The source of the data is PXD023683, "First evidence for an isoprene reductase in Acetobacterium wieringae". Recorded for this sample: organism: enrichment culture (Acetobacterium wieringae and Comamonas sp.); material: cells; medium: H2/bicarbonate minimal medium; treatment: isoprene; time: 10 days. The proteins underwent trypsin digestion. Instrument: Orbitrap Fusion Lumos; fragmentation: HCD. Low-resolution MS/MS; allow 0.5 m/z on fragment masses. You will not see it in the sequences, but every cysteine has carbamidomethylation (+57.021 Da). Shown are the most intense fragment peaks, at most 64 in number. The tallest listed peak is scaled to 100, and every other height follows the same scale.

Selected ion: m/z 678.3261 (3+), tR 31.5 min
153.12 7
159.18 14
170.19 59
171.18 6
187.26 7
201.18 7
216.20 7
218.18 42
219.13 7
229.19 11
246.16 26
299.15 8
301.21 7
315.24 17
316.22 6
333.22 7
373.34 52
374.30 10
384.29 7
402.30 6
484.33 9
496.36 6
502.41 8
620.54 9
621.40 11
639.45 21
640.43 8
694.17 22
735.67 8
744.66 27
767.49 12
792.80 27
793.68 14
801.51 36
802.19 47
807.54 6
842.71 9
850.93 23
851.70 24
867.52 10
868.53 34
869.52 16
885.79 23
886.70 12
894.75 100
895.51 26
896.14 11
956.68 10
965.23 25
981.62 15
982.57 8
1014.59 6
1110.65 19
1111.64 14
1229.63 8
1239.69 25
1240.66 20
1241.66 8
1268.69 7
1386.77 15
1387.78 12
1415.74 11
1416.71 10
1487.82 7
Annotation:
  187.26 y3^2
  218.18 a2
  229.19 b2-NH3
  246.16 b2
  333.22 b3
  373.34 y3
  374.30 y3 iso1
  384.29 y6^2
  484.33 y4-H2O
  502.41 y4
  620.54 y10^2
  621.40 y5-H2O
  639.45 y5
  640.43 y5 iso1
  694.17 y11^2
  735.67 y12-H2O^2
  744.66 y12^2
  767.49 y6
  801.51 y13^2
  850.93 y14^2
  868.53 y7
  869.52 y7 iso1
  894.75 y15^2
  981.62 y8
  982.57 y8 iso1
  1110.65 y9
  1111.64 y9 iso1
  1239.69 y10
  1240.66 y10 iso1
  1386.77 y11
  1387.78 y11 iso1
  1487.82 y12
Match: NMSVNTFEEITKHEPEK
Probability: 0.99
Elemental formula: C87H137N23O31S | Precursor error: -0.3 ppm | Explained intensity: 59% | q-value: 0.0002